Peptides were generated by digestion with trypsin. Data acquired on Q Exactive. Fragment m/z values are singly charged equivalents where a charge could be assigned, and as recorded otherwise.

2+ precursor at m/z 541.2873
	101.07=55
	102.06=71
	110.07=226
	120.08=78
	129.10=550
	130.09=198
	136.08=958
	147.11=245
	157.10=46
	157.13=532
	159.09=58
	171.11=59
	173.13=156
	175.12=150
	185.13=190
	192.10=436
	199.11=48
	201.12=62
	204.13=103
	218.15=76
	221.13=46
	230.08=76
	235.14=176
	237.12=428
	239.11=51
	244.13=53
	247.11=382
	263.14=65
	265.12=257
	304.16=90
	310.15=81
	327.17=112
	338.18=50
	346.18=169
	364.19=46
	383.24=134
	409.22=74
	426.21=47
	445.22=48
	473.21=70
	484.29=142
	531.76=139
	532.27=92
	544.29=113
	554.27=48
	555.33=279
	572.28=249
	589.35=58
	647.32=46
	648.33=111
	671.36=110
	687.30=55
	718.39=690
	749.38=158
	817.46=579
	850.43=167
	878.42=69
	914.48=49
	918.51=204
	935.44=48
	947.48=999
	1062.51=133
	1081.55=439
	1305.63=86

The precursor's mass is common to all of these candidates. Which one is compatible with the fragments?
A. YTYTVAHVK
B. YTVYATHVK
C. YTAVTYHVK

The answer is B. Matched fragment ions of the b and y series: 5 for A, 9 for B and 5 for C.

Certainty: very strong, 99%
Fragment matches:
147.11: y1
383.24: y3
484.29: y4
555.33: y5
718.39: y6
817.46: y7
918.51: y8
265.12: b2
364.19: b3
129.10: y1-H2O
130.09: y1-NH3
247.11: b2-H2O
346.18: b3-H2O
237.12: a2
173.13: TV-CO internal
201.12: TV internal
235.14: VY-CO internal
239.11: TH internal
263.14: VY internal
310.15: ATH internal
338.18: THV internal
409.22: ATHV internal
473.21: YATH internal
110.07: H immonium
136.08: Y immonium